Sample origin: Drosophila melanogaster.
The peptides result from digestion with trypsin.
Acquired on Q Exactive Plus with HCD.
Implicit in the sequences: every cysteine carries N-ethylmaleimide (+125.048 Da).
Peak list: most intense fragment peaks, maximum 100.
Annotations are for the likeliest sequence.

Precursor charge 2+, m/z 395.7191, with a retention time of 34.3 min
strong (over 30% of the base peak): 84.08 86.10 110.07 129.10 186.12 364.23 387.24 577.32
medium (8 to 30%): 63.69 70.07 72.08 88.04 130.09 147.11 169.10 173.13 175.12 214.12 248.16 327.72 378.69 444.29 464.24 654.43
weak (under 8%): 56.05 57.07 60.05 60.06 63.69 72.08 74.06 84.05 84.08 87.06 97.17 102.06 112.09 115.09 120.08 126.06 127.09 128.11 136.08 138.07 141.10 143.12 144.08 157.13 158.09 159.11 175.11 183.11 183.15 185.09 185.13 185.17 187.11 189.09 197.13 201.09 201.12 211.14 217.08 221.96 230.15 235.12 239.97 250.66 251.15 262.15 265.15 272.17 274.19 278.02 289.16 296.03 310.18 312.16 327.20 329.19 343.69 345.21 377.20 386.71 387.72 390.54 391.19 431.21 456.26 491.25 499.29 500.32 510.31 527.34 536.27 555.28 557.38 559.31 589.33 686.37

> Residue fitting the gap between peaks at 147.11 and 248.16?
The gap is 101.05, which matches threonine (T), residue mass 101.05.

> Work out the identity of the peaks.
60.05 is imm(S) | 72.08 is imm(V) | 74.06 is imm(T) | 84.05 is imm(E-H2O) | 84.08 is imm(K-NH3) | 86.10 is imm(L/I) | 87.06 is a1 | 102.06 is imm(E) | 129.10 is y1-H2O | 130.09 is y1-NH3 | 147.11 is y1 | 186.12 is a2 | 214.12 is b2 | 230.15 is y2-H2O | 248.16 is y2 | 289.16 is y5(2+) | 310.18 is b3-NH3 | 327.20 is b3 | 377.20 is y3 | 386.71 is p-H2O(2+) | 431.21 is LSET internal | 464.24 is y4 | 559.31 is y5-H2O | 577.32 is y5

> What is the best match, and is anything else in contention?
NVLSETK, 98%